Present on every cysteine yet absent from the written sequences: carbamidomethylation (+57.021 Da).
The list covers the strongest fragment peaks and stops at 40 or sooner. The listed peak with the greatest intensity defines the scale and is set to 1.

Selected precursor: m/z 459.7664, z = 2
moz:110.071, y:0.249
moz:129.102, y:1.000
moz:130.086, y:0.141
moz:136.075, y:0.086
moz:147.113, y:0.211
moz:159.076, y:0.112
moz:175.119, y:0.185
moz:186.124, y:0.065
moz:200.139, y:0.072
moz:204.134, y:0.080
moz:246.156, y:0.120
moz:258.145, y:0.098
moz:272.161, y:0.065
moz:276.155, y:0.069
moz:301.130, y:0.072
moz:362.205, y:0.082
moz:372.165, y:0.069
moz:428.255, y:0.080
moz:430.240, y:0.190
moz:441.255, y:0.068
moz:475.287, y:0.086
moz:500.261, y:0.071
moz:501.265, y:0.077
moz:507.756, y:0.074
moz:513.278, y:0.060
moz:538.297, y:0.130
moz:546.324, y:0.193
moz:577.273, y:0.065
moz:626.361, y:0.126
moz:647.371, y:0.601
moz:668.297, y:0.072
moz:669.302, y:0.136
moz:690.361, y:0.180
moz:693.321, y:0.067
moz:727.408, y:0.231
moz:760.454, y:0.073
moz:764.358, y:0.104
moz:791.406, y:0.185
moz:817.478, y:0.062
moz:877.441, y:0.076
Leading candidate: TGITAAKEK (0.99)
Mods: none
Monoisotopic mass: 917.5182 Da
Precursor error: +0.1 ppm
Bonds covered: 7 of 8
Protein: Carnitine O-palmitoyltransferase 2, mitochondrial (CPT2, P23786)
Location: 425-433
Protein's organism: Homo sapiens
Measured neutral mass: 917.518 Da
Peak assignments: 129.102 (y1-H2O); 647.371 (y6); 147.113 (y1); 546.324 (y5); 130.086 (y1-NH3); 159.076 (b2); 258.145 (y2-H2O); 475.287 (y4); 760.454 (y7); 276.155 (y2); 272.161 (b3); 817.478 (y8)

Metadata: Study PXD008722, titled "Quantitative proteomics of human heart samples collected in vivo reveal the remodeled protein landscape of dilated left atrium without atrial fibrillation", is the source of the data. Sample organism: Homo sapiens. Recorded for this sample: material: right atrium biopsy; clinical group: mitral valve regurgitation; fraction: 9. Enzyme used for proteolysis: trypsin. Mass spectrometer Q Exactive, fragmentation HCD.